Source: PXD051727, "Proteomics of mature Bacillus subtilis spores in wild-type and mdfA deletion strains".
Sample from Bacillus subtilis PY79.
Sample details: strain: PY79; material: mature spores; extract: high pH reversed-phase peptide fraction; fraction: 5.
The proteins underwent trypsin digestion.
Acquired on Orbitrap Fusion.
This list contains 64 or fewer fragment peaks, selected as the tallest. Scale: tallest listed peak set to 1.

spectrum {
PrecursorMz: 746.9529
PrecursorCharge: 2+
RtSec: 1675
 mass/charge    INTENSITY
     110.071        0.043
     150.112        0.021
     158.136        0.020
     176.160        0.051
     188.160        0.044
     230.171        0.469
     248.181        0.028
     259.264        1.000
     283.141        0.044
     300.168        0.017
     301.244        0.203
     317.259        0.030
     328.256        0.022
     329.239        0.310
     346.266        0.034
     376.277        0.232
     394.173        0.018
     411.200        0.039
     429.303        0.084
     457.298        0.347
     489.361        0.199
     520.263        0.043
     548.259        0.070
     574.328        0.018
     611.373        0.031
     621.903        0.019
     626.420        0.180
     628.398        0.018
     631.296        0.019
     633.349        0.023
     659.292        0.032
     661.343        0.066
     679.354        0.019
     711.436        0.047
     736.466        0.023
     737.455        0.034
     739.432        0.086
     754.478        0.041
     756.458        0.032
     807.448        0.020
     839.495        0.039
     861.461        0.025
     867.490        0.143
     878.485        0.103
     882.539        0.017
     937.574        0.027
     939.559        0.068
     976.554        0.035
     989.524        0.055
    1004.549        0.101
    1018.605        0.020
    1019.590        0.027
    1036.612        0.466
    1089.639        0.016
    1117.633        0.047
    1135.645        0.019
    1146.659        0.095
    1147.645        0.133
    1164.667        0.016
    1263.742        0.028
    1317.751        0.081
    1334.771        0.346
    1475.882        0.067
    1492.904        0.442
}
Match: [+229.1629]-VQPGQQHLK[+229.1629]
Probability: 99%
Molecular formula: C61[13C]8H115N17[15N]2O17; Theoretical neutral mass: 1491.8927 Da; Precursor error: -1.0 ppm; Explained intensity: 63%; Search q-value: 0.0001; From protein: 1-pyrroline-5-carboxylate dehydrogenase 2 (putC, P94391); Location: 273-281; Taxon: Bacillus subtilis; Residues whose order the peaks leave open: none
Interpreted peaks: 110.071 is imm(H), 230.171 is tag ion, 283.141 is internal QPG, 301.244 is a1, 329.239 is b1, 376.277 is y1, 411.200 is internal QPGQ, 429.303 is a2, 457.298 is b2, 489.361 is y2, 548.259 is internal PGQQH, 574.328 is y8-NH3 2+, 611.373 is b4, 626.420 is y3, 661.343 is internal PGQQHL, 711.436 is a5, 736.466 is y4-H2O, 737.455 is y4-NH3, 739.432 is b5, 754.478 is y4, 839.495 is a6, 867.490 is b6, 882.539 is y5, 939.559 is y6, 976.554 is a7, 1004.549 is b7, 1019.590 is y7-NH3, 1036.612 is y7, 1089.639 is a8, 1117.633 is b8, 1147.645 is y8-NH3, 1164.667 is y8, 1492.904 is precursor